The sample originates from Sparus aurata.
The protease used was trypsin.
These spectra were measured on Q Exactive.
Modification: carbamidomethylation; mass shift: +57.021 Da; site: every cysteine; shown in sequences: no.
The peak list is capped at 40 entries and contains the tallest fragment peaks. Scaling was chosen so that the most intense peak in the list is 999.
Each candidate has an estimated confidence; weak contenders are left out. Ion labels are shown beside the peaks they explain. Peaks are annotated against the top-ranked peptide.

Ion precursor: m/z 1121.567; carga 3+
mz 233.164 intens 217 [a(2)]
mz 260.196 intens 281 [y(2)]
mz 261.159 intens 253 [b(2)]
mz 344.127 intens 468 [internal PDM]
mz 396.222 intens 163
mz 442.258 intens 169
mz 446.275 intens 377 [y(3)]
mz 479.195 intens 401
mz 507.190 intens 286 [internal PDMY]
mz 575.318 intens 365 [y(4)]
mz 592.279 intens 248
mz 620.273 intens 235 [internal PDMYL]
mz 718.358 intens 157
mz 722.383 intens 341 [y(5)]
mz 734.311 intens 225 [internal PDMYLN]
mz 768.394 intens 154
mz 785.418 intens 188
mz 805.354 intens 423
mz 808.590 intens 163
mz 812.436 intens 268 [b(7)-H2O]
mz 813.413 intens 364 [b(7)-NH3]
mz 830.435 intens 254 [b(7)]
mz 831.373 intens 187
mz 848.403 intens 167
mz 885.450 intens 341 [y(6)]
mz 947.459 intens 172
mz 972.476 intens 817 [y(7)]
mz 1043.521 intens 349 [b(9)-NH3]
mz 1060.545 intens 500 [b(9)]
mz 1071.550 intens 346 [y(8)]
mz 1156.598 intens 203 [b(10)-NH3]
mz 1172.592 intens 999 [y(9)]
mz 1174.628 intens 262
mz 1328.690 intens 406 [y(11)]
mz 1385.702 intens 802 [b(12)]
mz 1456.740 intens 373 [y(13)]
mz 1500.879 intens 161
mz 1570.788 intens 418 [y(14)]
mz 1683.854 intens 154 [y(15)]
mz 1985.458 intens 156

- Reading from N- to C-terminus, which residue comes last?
  Residue: lysine (K).

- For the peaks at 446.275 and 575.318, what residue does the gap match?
  A residue mass of 129.043, that of glutamate (E), matches the observed gap of 129.043.

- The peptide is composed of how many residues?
  29 residues in total.

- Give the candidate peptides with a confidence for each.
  {"IFLENNVMVIPDMYLNAGGVTVSYFEWLK": "very high"}

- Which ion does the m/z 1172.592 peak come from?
  What appears at m/z 1172.592 is y(9), namely the last 9 residues (TVSYFEWLK), charge 1+.

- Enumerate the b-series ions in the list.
  b2, b7, b9 and b12.

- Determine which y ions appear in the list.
  y2, y3, y4, y5, y6, y7, y8, y9, y11, y13, y14 and y15.

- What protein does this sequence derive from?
  glutamate dehydrogenase [NAD(P)(+)] (GLUD, A0A344A0I1), residues 400 to 428; the same sequence is also encoded elsewhere (other genes: 1).